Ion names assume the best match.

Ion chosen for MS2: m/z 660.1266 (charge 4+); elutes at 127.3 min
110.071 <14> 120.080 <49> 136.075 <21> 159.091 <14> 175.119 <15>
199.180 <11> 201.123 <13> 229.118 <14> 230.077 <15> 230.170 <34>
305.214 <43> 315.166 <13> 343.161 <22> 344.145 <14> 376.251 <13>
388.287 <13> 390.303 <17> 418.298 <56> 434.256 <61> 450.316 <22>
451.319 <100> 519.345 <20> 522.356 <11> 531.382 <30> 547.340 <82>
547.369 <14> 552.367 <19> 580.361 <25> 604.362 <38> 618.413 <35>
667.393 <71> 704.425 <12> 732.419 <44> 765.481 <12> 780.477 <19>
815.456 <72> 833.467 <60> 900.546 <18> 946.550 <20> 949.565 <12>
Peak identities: 201.123 is internal-IS | 229.118 is internal-ID | 230.077 is internal-DGG | 305.214 is cleaved tag | 343.161 is internal-IDGG | 344.145 is internal-LDD | 434.256 is b1 | 451.319 is y1 | 519.345 is a2 | 547.340 is b2 | 580.361 is y2 | 604.362 is b3 | 667.393 is y3 | 704.425 is a4 | 732.419 is b4 | 780.477 is y4 | 815.456 is b5-H2O | 833.467 is b5 | 946.550 is b6
Match: [+304.2071]-ELGQTLIDGGILDDIISEK[+304.2071] (99%)
Elemental formula: C104[13C]14H199N23[15N]4O39; Calculated monoisotopic mass: 2636.4770 Da; Mass error: +0.1 ppm; Cleavages seen: 10 of 18; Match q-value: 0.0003; Organism: Mus musculus; Residues whose order the peaks leave open: I7-I15

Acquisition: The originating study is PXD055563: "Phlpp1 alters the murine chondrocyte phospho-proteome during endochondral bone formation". Sample organism: Mus musculus. Experimental condition: material: chondrocytes; extract: total protein (unenriched); fraction: 02. For digestion, trypsin was used. Mass spectrometer used: Orbitrap Fusion Lumos.